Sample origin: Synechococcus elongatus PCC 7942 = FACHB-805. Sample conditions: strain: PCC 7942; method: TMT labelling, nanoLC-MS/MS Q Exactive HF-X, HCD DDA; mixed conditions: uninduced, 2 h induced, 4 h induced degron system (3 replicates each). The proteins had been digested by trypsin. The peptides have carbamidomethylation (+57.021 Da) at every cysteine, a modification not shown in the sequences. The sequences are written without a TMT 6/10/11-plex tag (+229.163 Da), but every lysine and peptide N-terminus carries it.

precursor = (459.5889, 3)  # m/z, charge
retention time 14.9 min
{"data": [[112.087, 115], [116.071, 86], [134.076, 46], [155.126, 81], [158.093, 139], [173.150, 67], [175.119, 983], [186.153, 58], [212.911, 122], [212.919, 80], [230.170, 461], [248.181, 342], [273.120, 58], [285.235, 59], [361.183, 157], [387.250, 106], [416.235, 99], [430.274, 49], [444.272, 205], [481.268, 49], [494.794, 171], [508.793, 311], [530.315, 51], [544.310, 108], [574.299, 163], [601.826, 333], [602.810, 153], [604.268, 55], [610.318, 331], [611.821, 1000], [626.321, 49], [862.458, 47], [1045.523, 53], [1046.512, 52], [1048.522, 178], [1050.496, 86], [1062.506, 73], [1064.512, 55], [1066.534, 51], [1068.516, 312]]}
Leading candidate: GEKNEADR - almost certain, 99%
Modified residues: only the fixed ones | Calculated mass: 1375.7461 Da | Matched intensity: 45% | Bond coverage: 6 of 7 | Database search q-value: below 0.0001 | Organism: Synechococcus elongatus | Precursor neutral mass: 1375.745 Da | Residues whose order the peaks leave open: G1-E2
Marked peaks:
imm(R-NH3): 112.087
y1-NH3: 158.093
y1: 175.119
whole tag: 230.170
y2-NH3: 273.120
y3: 361.183
b3^2: 387.250
b2: 416.235
b4^2: 444.272
y6^2: 481.268
b5^2: 508.793
b6^2: 544.310
b7^2: 601.826
y5: 604.268